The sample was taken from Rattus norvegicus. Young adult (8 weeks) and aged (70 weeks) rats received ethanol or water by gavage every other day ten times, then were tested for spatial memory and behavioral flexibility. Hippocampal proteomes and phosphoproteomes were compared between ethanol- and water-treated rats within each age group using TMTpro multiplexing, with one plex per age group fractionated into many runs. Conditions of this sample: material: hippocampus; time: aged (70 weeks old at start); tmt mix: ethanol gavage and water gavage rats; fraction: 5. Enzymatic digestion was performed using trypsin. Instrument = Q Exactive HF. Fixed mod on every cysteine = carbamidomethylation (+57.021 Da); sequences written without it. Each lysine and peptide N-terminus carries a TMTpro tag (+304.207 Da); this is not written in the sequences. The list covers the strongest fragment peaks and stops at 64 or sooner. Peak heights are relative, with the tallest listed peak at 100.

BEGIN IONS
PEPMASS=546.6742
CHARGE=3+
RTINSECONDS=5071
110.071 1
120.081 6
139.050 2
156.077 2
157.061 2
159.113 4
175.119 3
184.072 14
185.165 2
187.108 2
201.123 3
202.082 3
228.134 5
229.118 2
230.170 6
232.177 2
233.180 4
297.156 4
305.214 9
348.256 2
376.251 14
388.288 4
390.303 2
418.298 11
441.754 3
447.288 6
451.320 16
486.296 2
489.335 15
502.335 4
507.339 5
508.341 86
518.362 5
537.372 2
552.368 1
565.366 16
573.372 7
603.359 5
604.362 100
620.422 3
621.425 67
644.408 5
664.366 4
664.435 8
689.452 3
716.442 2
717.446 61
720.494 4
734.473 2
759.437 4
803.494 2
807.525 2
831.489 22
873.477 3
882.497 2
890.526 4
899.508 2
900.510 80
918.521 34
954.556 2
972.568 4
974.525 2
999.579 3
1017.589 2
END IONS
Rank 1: ALDLNSVLGK
Reliability: very high
Could also be: none close
PTMs: only the fixed ones | Monoisotopic mass: 1637.0009 Da | Mass error: -0.1 ppm | Bonds covered: 9 of 9 | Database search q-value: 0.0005 | Peptide ends: one end was not made by the enzyme | Stretches of unproven order: none
Peak identities: 159.113 [internal SV-CO] | 184.072 [internal NS-H2O] | 187.108 [internal SV] | 201.123 [internal LD-CO] | 202.082 [internal NS] | 228.134 [internal LN] | 229.118 [internal LD] | 305.214 [intact tag] | 348.256 [a1] | 376.251 [b1] | 451.320 [y1] | 489.335 [b2] | 508.341 [y2] | 604.362 [b3] | 621.425 [y3] | 689.452 [a4] | 717.446 [b4] | 720.494 [y4] | 803.494 [a5] | 807.525 [y5] | 831.489 [b5] | 890.526 [a6] | 900.510 [b6-H2O] | 918.521 [b6] | 999.579 [b7-H2O] | 1017.589 [b7]